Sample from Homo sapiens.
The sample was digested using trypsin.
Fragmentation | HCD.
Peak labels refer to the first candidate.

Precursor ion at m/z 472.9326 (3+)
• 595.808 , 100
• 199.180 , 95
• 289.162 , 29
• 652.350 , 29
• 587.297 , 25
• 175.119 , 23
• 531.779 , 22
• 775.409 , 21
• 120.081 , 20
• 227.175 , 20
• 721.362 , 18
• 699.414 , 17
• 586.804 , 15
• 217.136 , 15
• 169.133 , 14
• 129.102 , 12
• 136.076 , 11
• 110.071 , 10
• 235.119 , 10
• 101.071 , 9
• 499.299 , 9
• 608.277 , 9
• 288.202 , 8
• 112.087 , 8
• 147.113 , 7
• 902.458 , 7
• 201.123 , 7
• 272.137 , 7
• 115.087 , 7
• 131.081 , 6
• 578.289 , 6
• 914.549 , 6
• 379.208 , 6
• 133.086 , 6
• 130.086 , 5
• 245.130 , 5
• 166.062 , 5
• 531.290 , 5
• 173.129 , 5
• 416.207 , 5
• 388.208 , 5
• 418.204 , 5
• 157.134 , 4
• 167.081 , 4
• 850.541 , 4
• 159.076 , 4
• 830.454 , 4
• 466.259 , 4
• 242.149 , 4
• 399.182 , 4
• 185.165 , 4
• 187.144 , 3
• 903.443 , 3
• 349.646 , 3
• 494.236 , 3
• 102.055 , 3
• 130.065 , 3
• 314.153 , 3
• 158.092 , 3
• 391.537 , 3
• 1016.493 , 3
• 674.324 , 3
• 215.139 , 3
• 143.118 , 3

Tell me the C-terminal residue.
Arginine (R)

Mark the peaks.
101.071,Q immonium
102.055,E immonium
112.087,R-NH3 immonium
120.081,F immonium
158.092,y1-NH3
175.119,y1
199.180,a2
227.175,b2
242.149,int(IQ)
245.130,int(PF)
272.137,y2-NH3
289.162,y2
388.208,y6 2+
416.207,int(QMR)
418.204,y3
466.259,y7 2+
531.290,y4
531.779,y8 2+
586.804,y9-H2O 2+
587.297,y9-NH3 2+
595.808,y9 2+
652.350,y10 2+
775.409,y6

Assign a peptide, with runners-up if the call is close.
LIQMRPFLENR - confident, 99%

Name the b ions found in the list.
b2.

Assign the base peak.
The annotation at m/z 595.808 is y9 2+, which stands for the last 9 residues (QMRPFLENR), charge 2+.

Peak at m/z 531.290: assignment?
What appears at m/z 531.290 is y4, namely the last 4 residues (LENR), charge 1+.